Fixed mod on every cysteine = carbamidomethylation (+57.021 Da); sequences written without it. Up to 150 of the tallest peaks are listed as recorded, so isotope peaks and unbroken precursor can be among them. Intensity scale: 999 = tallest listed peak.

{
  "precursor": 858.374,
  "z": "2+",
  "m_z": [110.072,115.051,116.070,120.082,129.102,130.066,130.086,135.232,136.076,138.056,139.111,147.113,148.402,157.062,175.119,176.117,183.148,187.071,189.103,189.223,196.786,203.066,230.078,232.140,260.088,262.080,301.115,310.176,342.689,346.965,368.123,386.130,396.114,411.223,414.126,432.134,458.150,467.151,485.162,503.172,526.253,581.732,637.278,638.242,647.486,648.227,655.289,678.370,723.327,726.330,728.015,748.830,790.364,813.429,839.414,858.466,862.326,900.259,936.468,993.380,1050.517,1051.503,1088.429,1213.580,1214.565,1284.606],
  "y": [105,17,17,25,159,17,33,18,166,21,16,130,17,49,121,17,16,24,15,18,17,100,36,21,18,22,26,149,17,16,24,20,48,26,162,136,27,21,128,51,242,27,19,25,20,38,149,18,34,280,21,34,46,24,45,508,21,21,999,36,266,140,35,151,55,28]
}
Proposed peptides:
1. SDGGDAYNPIAESEYK - 0.99
Mods: none
Formula: C73H106N18O30
Theoretical neutral mass: 1714.7322 Da
Bonds covered: 12 of 15
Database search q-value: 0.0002
Source protein: T. brucei spp.-specific protein (Tb08.6H23.240, Q57U48)
Residues: 157-172
Species: Trypanosoma brucei
Order not shown by the fragments: S1-D2, G4-D5, S13-E14
Identified fragments:
115.051	int. GG
129.102	y1-H2O
130.086	y1-NH3
136.076	immonium Y
147.113	y1
187.071	int. DA
203.066	b2
230.078	int. DGG
260.088	b3
301.115	int. GGDA
310.176	y2
411.223	int. PIAE
414.126	b5-H2O
432.134	b5
485.162	b6-H2O
503.172	b6
526.253	y4
637.278	y5-H2O
648.227	b7-H2O
655.289	y5
726.330	y6
748.830	y14-NH3++
839.414	y7
936.468	y8
1050.517	y9
1213.580	y10
1284.606	y11

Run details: The sample derives from Trypanosoma brucei. Conditions of this sample: material: cells; time: bloodstream form. The protease here was trypsin. Source instrument: Q Exactive. Fragment peaks have been charge-reduced to 1+ wherever their charge could be determined.